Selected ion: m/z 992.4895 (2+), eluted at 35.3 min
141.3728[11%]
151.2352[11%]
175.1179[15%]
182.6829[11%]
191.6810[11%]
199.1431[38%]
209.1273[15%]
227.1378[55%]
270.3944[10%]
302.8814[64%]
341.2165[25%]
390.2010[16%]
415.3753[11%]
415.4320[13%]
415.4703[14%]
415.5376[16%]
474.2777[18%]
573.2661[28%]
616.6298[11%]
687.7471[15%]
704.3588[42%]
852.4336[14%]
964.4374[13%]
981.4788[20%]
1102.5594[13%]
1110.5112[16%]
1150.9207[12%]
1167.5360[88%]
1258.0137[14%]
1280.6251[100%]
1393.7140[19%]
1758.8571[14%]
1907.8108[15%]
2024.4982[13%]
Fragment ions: 175.1179 is y1, 474.2777 is y3, 852.4336 is y6, 981.4788 is y7, 1110.5112 is y8, 1167.5360 is y9, 1280.6251 is y10, 1393.7140 is y11, 227.1378 is b2, 390.2010 is b3, 704.3588 is b6, 964.4374 is y7-NH3, 209.1273 is b2-H2O, 573.2661 is b5-H2O, 199.1431 is a2, 341.2165 is int. NIL
ID: [Acetyl]-ALYSNILGEENTYLWR (strong)
Theoretical neutral mass: 1982.9738 Da
Matched intensity: 65%
Organism: Mus musculus
Observed mass: 1982.964 Da
Order not fixed by the main ion series: A1-L2, S4-N5, N11-Y13, L14-W15

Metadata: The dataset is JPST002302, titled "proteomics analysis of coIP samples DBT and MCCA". This sample is of Mus musculus origin. The enzyme used for digestion was trypsin. Recorded with HCD fragmentation (instrument: Q Exactive).